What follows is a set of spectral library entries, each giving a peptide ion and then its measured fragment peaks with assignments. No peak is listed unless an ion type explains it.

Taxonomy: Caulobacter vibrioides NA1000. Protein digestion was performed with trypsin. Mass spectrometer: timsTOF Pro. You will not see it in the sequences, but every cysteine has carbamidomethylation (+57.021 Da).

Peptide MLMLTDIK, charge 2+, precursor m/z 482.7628
'217.136': 6 a2
'245.129': 6 b2
'260.196': 7 y2
'357.215': 1 y3-H2O
'360.703': 1 y6²⁺
'375.224': 4 y3
'376.174': 3 b3
'443.249': 5 internal LTDI
'461.204': 16 internal MLTD
'476.273': 17 y4
'589.354': 35 y5
'702.383': 4 y6-H2O
'720.395': 100 y6
'815.460': 3 y7-H2O
'833.480': 28 y7
Probability correct: 99%